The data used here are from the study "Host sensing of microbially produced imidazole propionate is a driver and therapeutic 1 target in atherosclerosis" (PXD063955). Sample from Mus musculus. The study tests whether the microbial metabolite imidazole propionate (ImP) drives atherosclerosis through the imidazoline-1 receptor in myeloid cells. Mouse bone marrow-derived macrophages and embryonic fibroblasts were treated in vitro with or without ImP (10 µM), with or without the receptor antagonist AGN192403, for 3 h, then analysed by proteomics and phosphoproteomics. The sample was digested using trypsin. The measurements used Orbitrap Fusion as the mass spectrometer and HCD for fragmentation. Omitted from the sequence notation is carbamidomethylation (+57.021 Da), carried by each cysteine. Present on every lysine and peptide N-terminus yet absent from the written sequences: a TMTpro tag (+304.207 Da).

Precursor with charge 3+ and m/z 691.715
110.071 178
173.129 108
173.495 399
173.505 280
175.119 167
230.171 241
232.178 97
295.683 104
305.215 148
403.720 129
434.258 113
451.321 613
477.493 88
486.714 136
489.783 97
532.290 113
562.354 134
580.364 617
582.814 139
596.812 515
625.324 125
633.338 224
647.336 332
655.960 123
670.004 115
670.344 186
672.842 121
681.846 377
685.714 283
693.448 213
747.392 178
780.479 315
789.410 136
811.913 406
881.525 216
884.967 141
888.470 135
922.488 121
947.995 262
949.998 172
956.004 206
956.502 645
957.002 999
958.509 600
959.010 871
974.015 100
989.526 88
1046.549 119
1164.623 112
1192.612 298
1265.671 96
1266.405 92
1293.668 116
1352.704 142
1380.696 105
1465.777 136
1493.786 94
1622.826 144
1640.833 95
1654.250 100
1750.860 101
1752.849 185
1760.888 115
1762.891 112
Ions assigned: 451.321 [y1] | 580.364 [y2] | 693.448 [y3] | 780.479 [y4] | 881.525 [y5] | 434.258 [b1] | 295.683 [b2++] | 403.720 [b4++] | 532.290 [b7++] | 1192.612 [b8] | 596.812 [b8++] | 1293.668 [b9] | 647.336 [b9++] | 1380.696 [b10] | 1493.786 [b11] | 747.392 [b11++] | 1622.826 [b12] | 811.913 [b12++] | 562.354 [y2-H2O] | 1465.777 [y11-H2O] | 789.410 [b4-NH3] | 888.470 [b5-NH3] | 989.526 [b6-NH3] | 1046.549 [b7-NH3] | 681.846 [b10-H2O++] | 1164.623 [a8] | 1265.671 [a9] | 1352.704 [a10] | 685.714 [precursor-H2O+++] | 305.215 [whole tag]
Best match: ERSEVTGETSLEK
Reliability: high
Other possibilities: none found
Elemental formula: C75[13C]14H151N19[15N]4O32; Share of listed intensity explained: 46%; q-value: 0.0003; Neutral mass: 2072.123 Da; Order not fixed by the main ion series: S3-E4, V5-G7